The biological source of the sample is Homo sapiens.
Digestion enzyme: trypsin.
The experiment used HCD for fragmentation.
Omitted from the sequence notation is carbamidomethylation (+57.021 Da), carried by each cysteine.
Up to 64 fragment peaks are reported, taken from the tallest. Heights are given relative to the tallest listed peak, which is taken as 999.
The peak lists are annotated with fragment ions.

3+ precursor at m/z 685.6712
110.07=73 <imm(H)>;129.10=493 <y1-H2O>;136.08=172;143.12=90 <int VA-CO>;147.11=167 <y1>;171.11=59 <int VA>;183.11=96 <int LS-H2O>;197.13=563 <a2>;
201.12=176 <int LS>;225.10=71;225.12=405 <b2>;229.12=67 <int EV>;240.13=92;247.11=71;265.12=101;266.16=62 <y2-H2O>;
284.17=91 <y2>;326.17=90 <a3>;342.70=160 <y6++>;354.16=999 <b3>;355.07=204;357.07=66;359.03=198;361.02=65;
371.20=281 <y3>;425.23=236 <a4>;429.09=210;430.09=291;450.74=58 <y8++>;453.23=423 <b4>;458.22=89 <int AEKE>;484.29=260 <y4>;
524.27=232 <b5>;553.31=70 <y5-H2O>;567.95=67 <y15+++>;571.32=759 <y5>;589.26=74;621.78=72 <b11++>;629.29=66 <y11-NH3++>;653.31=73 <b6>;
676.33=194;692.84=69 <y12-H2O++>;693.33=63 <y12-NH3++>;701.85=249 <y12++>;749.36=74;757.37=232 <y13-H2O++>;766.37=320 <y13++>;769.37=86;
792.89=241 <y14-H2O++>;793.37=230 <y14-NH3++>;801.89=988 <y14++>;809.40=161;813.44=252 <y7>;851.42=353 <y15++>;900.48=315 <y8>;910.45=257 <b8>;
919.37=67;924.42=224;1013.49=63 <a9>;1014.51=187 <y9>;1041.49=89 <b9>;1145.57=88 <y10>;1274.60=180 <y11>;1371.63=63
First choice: [Gln->pyro-Glu]-QIEVAEKEMNSELSLSHK 99%
PTMs: cyclisation to pyroglutamate on the N-terminus
Chemical formula: C87H143N23O32S
Error: -3.5 ppm
Share of listed intensity explained: 81%
Backbone bonds with an ion: 16 of 17
Order taken from the database: Q1-I2